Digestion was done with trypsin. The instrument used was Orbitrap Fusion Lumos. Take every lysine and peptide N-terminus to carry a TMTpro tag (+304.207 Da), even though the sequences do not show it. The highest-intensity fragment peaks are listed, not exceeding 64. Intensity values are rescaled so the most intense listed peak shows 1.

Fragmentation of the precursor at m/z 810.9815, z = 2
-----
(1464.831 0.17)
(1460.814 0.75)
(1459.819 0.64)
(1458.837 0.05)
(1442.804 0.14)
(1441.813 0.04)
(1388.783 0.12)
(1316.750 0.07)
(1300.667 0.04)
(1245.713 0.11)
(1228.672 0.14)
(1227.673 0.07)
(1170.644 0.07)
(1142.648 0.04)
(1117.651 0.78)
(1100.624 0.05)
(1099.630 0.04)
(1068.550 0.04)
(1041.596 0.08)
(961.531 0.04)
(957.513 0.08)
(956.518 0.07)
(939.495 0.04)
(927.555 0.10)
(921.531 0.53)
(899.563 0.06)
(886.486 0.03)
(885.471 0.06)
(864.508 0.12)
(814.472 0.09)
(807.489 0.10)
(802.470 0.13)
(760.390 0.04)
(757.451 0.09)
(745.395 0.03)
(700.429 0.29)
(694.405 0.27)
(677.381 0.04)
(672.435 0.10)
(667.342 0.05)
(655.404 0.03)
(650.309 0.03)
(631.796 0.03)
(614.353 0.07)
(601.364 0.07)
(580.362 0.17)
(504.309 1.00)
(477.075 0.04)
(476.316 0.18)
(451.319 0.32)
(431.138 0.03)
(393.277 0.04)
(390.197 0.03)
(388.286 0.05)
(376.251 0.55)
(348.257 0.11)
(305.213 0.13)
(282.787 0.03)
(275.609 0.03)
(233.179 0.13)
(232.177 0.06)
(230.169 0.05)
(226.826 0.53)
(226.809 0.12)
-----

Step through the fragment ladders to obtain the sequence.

Precursor m/z 810.9815 at 2+ works out to 1619.948 Da neutral mass.

y series read C-terminus first; origin at water plus a proton (19.018):
y1 451.319: +432.301 = K(+304.21)
y2 580.362: +129.043 = E
y3 694.405: +114.043 = N
y4 807.489: +113.084 = L/I
y5 864.508: +57.019 = G
y6 921.531: +57.023 = G
y8 1117.651: +196.120 = a gap (could be P + V, in either order)
y9 1245.713: +128.062 = Q
Final y -> MH+: 375.24 = A with the terminal +304.21

b ions: N-terminus first, starting mass one proton (1.007):
b1 376.251: +375.244 = A with the terminal +304.21
b2 504.309: +128.058 = Q
b3 601.364: +97.055 = P
b4 700.429: +99.065 = V
b5 757.451: +57.022 = G
b6 814.472: +57.021 = G
b7 927.555: +113.083 = L/I
b8 1041.596: +114.041 = N
b9 1170.644: +129.048 = E
Beyond the last b ion, up to the whole peptide (MH+, less water): 432.30 = K(+304.21)

It matches AQPVGGLNEK, which is 1619.949 Da by calculation. These steps cannot tell L from I.

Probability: 99%
What each peak is: {"b2": 504.31, "y8": 1117.65, "b1": 376.25, "y6": 921.53, "y1": 451.32, "b4": 700.43, "y3": 694.41, "a2": 476.32, "y2": 580.36, "intact tag": 305.21, "prec-NH3^2+": 802.47, "y5": 864.51, "a1": 348.26, "y9": 1245.71, "b7": 927.56, "a4": 672.44, "y4": 807.49, "b5": 757.45, "b6": 814.47, "b8": 1041.60, "y9-H2O^2+": 614.35, "b9": 1170.64, "b3": 601.36, "a7": 899.56, "y8-NH3": 1100.62, "y3-NH3": 677.38, "a9": 1142.65}